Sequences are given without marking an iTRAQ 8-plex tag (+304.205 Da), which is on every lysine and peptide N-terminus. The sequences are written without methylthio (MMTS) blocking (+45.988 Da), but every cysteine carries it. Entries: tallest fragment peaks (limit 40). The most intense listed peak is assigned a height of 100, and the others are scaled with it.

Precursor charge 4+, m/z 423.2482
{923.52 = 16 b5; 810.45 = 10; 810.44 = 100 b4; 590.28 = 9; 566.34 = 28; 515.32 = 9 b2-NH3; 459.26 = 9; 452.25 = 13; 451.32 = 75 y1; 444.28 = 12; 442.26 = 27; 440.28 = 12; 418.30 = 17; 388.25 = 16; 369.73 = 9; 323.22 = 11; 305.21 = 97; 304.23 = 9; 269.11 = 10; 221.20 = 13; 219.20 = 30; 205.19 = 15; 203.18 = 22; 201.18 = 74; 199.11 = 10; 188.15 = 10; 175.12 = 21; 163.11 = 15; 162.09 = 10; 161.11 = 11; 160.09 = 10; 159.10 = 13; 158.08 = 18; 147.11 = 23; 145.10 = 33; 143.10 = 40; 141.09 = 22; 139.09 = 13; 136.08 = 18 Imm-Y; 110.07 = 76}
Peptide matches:
1. RAYDIAGSTK, 90%
Modified residues: only the fixed ones; Molecular formula: C60[13C]14H124N20[15N]2O22; Monoisotopic mass: 1688.9671 Da; Explained intensity: 22%; Bonds covered: 3 of 9; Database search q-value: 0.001; Protein's organism: Homo sapiens; Residues the ladder does not order: R1-D4, A6-T9

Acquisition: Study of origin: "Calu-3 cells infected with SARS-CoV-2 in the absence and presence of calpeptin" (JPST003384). Biological source: Homo sapiens. Recorded for this sample: strain: Calu-3; material: cells. Digested with trypsin. Analysis was carried out on TripleTOF 5600.